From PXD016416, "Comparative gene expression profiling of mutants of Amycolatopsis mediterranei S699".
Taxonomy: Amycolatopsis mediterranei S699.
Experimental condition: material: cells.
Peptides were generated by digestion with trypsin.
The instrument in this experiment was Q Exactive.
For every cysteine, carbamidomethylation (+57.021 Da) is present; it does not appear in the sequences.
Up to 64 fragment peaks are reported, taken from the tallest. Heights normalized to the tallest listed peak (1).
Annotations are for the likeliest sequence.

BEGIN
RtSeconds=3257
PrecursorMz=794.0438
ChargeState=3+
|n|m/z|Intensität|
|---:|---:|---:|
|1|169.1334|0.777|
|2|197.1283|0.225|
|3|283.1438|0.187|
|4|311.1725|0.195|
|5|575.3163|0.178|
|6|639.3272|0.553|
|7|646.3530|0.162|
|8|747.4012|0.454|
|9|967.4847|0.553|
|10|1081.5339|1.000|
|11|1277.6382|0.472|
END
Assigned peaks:
575.3163	y4
646.3530	y5
747.4012	y6
967.4847	y8
1081.5339	y9
1277.6382	y11
639.3272	y11^2
283.1438	a2
169.1334	internal-PV-28
197.1283	internal-PV
311.1725	internal-PVN
Putative peptide: YFNDTYEGLPVNGYTAWLEK, 90%
Modifications: none | Chemical formula: C112H154N24O34 | Precursor mass error: +1.5 ppm | Matched intensity: 100% | Backbone bonds with an ion: 6 of 19 | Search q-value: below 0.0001 | Protein: UDP-galactopyranose mutase (RAM_01135, A0A9R0NQG3) | Position in protein: 201-220 | Observed mass: 2379.110 Da | Stretches of unproven order: Y1-L9, P10-V11, G13-Y14, W17-K20